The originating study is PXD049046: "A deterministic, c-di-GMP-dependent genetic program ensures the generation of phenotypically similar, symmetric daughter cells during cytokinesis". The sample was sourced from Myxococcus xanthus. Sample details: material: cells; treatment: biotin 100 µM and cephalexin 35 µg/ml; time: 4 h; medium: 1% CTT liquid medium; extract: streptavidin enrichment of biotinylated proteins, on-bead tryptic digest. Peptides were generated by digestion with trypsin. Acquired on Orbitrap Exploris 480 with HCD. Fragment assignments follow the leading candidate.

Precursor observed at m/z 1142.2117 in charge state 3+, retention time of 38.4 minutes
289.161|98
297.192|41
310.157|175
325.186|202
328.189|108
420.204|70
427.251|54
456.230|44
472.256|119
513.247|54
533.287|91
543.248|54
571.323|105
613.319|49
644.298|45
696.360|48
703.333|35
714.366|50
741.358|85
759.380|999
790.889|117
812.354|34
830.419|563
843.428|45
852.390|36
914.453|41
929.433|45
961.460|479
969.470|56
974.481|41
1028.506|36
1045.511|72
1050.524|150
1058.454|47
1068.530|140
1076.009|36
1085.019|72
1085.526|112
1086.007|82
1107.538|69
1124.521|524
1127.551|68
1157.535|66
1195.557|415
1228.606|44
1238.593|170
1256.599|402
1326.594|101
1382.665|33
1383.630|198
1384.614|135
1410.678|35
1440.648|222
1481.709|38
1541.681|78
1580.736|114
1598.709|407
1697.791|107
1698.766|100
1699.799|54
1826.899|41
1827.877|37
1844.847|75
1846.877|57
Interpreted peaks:
y2: 289.161
PQV internal: 325.186
b3: 328.189
y3: 420.204
b4: 427.251
TK(+226.08) internal: 456.230
PQVF internal: 472.256
TK(+226.08)G internal: 513.247
y4: 533.287
PQVFV internal: 571.323
b6: 613.319
b7-18: 696.360
b7: 714.366
b12(2+): 741.358
y6: 759.380
b13(2+): 790.889
y7: 830.419
y8: 961.460
b8-18: 1050.524
b8: 1068.530
y20-18(2+): 1076.009
y20(2+): 1085.019
y20(2+)+i: 1085.526
b9-18: 1107.538
y9: 1124.521
y10: 1195.557
a10: 1228.606
b10-18: 1238.593
b10: 1256.599
y11: 1326.594
y12: 1383.630
y13: 1440.648
b12: 1481.709
y14: 1541.681
y15: 1598.709
y16: 1697.791
b15: 1826.899
y17: 1844.847
Proposed peptide: VVEVDATK(+226.08)GMPQVFVGTGGMAYMAPELMNR [very likely]
Modified residues: biotinylation on K8 | Calculated mass: 3423.6158 Da | Error: -0.7 ppm | Observed mass: 3423.613 Da | Order not fixed by the main ion series: V1-E3, D5-A6, G9-M10, P11-Q12, P25-E26, N29-R30